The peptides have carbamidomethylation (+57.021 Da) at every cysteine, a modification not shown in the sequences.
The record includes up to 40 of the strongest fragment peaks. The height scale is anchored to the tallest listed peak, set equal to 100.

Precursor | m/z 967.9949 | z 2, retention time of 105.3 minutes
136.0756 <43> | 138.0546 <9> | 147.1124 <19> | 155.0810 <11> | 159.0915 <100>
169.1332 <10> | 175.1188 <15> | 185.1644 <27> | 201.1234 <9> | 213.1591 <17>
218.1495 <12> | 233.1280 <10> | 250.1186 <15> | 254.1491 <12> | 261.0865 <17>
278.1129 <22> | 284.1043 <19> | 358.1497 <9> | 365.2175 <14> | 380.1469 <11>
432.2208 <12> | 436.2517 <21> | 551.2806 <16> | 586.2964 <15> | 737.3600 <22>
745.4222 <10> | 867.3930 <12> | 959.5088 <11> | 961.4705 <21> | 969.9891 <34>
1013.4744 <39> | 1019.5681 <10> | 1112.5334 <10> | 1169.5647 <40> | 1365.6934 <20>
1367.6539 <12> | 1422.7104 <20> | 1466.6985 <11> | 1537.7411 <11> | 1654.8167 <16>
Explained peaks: {"159.0915": "immonium W", "1169.5647": "y10", "1013.4744": "y8", "185.1644": "a2", "737.3600": "y6", "436.2517": "y4", "1422.7104": "y13", "1365.6934": "y12", "147.1124": "y1", "213.1591": "b2", "551.2806": "y5", "365.2175": "y3", "1367.6539": "b12-NH3", "218.1495": "y2", "254.1491": "GPV internal", "155.0810": "GP internal", "1112.5334": "y9", "201.1234": "y2-NH3", "358.1497": "WNG internal"}
Peptide matches:
1. IVWNGPVGVFEWDAFAK 99%
Chemical formula: C95H131N21O23 | Theoretical neutral mass: 1933.9727 Da | Precursor mass error: +1.3 ppm | Matched intensity: 56% | Cleavages seen: 12 of 16 | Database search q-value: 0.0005 | Residues whose order the peaks leave open: I1-V2, W3-N4, P6-V7, F10-E11

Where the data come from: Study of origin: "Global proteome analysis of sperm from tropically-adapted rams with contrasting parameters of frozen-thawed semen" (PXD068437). The specimen is from Ovis aries. Sample details: strain: hair sheep. The digest was prepared with trypsin. Note that the instrument was Q Exactive Plus.